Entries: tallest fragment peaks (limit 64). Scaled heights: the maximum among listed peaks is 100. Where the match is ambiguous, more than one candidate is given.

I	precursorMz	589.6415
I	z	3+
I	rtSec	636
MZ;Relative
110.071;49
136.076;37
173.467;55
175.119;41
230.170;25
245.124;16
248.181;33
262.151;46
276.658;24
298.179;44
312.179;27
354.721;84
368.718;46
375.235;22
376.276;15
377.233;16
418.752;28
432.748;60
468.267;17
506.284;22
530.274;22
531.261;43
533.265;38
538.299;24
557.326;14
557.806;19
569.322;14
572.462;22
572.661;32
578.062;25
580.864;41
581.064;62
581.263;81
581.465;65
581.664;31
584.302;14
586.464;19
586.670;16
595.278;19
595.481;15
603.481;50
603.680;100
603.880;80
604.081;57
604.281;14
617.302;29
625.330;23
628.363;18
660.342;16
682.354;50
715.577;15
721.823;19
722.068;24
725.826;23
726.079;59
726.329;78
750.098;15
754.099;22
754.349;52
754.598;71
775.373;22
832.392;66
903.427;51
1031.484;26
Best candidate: (tmt)-GAH(cam)ALQAGGTSGSGPGR, likely, 70%
Neutral mass: 1765.903 Da
Assigned peaks: 832.392 [y10]; 432.748 [b6^2]; 903.427 [y11]; 682.354 [b13-H2O^2]; 110.071 [Imm-H]; 368.718 [b5^2]; 175.119 [y1]; 617.302 [y7]; 312.179 [b4^2]; 1031.484 [y12]; 230.170 [cleaved tag]; 276.658 [b3^2]; 530.274 [y6]; 775.373 [y9]; 468.267 [b7^2]

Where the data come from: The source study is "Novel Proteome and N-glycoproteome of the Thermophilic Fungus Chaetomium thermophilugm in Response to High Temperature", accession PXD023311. Sample source (organism): Thermochaetoides thermophila. Conditions of this sample: strain: CGMCC 3.17990; material: mycelium; medium: CCM medium; time: 3 days growth; temperature: 30, 50 and 55 °C mixed in one TMT set; fraction: 2. Enzyme used for proteolysis: trypsin. The spectra come from Q Exactive Plus, and fragmentation was by HCD.